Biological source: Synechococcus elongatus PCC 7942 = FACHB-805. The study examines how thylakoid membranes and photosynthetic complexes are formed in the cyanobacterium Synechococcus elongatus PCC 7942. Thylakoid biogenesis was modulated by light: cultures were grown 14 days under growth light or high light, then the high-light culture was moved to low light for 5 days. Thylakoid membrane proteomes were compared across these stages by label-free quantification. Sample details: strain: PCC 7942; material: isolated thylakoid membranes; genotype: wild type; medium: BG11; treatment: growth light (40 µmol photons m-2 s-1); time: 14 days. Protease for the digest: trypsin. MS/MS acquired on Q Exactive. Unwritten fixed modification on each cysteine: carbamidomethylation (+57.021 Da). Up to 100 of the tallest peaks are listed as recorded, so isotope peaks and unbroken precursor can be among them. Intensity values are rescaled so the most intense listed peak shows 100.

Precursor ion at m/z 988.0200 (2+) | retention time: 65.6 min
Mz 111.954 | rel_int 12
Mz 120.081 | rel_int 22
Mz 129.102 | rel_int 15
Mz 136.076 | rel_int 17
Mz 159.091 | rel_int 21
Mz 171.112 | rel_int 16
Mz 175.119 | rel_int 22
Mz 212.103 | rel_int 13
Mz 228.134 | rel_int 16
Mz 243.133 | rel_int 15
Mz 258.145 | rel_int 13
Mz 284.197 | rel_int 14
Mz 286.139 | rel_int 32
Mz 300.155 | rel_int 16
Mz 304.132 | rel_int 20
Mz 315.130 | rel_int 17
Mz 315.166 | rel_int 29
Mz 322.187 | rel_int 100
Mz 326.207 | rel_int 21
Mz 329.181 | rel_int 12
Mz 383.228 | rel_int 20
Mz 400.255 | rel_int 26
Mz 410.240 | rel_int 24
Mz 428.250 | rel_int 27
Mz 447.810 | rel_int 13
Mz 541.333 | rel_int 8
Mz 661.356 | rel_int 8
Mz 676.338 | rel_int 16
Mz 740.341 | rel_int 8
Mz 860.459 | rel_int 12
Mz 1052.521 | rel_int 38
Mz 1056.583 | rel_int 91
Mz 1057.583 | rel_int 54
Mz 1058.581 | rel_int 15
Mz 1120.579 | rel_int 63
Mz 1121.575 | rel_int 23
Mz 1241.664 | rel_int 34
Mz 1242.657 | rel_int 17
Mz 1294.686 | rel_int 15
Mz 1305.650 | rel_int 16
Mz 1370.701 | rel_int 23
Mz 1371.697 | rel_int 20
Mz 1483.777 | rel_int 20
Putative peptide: TGVGLLEGQPVALGVM(ox)DFR
Posterior probability: 99%
Other candidates: nothing close
Chemical formula: C87H143N23O27S
Theoretical neutral mass: 1974.0244 Da
Protein match: Acetyl-coenzyme A carboxylase carboxyl transferase subunit beta (accD, Q54776)
Location: 116-134
Species: Synechococcus elongatus
Measured neutral mass: 1974.025 Da
Peak annotations:
- 322.187: y2
- 1056.583: y10-CH4SO
- 1120.579: y10
- 1057.583: y10-CH4SO iso1
- 1241.664: y12-CH4SO
- 315.166: b4
- 428.250: b5
- 400.255: a5
- 410.240: b5-H2O
- 1370.701: y13-CH4SO
- 1121.575: y10 iso1
- 120.081: imm F
- 175.119: y1
- 1371.697: y13-CH4SO iso1
- 304.132: GVM(ox) internal
- 1242.657: y12-CH4SO iso1
- 315.130: EGQ internal
- 676.338: y6-CH4SO
- 1305.650: y12
- 300.155: LEG internal
- 1058.581: y10-CH4SO iso2
- 284.197: GLL internal
- 258.145: b3
- 860.459: y8-CH4SO
- 740.341: y6
- 541.333: b6